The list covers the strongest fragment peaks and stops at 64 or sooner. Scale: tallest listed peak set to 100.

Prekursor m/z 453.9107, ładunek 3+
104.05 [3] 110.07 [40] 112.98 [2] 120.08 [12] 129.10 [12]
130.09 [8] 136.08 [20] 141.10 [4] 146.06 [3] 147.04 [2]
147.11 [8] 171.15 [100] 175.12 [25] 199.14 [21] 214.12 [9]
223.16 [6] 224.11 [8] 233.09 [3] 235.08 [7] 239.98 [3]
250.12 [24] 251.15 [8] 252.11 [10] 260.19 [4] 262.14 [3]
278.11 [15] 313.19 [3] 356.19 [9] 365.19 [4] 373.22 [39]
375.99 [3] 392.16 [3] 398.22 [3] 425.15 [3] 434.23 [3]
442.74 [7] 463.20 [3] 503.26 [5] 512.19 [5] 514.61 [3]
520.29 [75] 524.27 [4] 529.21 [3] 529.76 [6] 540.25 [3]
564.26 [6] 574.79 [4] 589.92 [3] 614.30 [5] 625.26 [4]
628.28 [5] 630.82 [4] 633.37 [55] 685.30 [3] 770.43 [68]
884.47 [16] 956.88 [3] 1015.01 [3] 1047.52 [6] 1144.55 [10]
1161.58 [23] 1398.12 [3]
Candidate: VVNYNHLFPTR
Probability: 0.99
Intensity explained: 82% | Cleavages seen: 9 of 10 | Protein match: Ribosomal 60S subunit protein L27A (DASC09_023840, A0AAV5QKB6) | Position in protein: 74-84 | Order not fixed by the main ion series: P9-T10
Fragment assignments: y1 +R (175.12), y3 +PT (373.22), y4 +F (520.29), y5 +L (633.37), y6 +H (770.43), y7 +N (884.47), y7++ (442.74), y8 +Y (1047.52), y8++ (524.27), y9 +N (1161.58), y10++ +V (630.82), b2 +VV (199.14), b3 +N (313.19), y3-NH3 (356.19), y4-NH3 (503.26), y7-NH3++ (434.23), y9-NH3 (1144.55), a2 (171.15), int(VN) (214.12), int(HL-CO) (223.16), int(NH-CO) (224.11), int(NY-CO) (250.12), int(HL) (251.15), int(NH) (252.11), int(NY) (278.11), int(NHL) (365.19), int(HLF) (398.22), imm. H (110.07), imm. F (120.08), imm. Y (136.08)

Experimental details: The biological source of the sample is Saccharomycopsis capsularis. Sample conditions: strain: Y-17639; genotype: wild type; material: cells; medium: YM agar; time: 24 days; condition: sporulation. For digestion, trypsin was used. Source instrument: Q Exactive. Note that fragments of known charge are reported as if singly charged.